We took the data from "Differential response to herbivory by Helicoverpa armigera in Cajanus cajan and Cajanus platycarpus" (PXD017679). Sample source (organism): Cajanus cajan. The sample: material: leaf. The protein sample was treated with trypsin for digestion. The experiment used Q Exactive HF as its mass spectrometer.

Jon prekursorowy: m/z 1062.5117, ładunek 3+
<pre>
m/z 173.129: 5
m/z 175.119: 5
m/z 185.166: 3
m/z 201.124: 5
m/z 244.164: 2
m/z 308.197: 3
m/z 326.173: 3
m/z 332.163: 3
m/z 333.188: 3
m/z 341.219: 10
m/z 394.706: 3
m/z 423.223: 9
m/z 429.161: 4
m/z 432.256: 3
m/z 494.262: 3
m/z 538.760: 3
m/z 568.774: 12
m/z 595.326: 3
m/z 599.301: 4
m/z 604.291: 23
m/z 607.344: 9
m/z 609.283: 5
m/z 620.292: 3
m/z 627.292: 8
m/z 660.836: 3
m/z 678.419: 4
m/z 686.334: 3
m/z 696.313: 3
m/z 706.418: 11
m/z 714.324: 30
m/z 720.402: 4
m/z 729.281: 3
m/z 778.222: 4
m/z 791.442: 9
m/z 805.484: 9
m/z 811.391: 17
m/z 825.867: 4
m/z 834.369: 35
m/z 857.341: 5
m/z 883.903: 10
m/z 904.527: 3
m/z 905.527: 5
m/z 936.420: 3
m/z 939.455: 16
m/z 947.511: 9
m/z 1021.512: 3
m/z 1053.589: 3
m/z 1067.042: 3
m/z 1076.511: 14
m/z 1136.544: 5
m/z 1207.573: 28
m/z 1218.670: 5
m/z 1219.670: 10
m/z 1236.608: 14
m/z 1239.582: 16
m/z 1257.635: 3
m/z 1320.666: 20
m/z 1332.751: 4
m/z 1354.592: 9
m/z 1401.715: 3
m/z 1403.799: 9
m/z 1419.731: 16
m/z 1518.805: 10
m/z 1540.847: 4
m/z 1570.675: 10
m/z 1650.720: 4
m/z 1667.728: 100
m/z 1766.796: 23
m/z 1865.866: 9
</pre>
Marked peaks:
ion	m/z
y1 +R	175.119
y3 +SA	333.188
y4 +V	432.256
y5 +Y	595.326
y8 +QSE	939.455
y9 +H	1076.511
y9(2+)	538.760
y10 +Y	1239.582
y10(2+)	620.292
y11 +D	1354.592
y13 +SE	1570.675
y14 +P	1667.728
y14(2+)	834.369
y15 +V	1766.796
y15(2+)	883.903
y16 +V	1865.866
y22(2+)	1236.608
b2 +SL	201.124
b3 +M	332.163
b6 +ASH	627.292
b7 +S	714.324
b10 +PPL	1021.512
b11 +D	1136.544
b11(2+)	568.774
b12 +A	1207.573
b12(2+)	604.291
b13 +L	1320.666
b13(2+)	660.836
b14 +V	1419.731
b15 +V	1518.805
b6-H2O	609.283
b7-H2O	696.313
b14-H2O	1401.715
a2	173.129
a6	599.301
a7	686.334
int PPL	308.197
int PLD	326.173
int PPLD	423.223
int PSED	429.161
int PPLDA	494.262
int PPLDAL	607.344
int PSEDYH	729.281
Potential peptides:
* SLMASHSPPLDALVVPSEDYHQSEYVSAR | 0.99
PTMs: none
Monoisotopic mass: 3184.5135 Da
Intensity explained: 77%
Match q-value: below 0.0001
From protein: Xaa-Pro aminopeptidase (KK1_013029, A0A151TI69)
Location: 10-38
Taxon: Cajanus cajan
Measured neutral mass: 3184.513 Da
Order not fixed by the main ion series: S1-L2, A4-H6, P8-L10, S17-E18, Q22-E24, S27-A28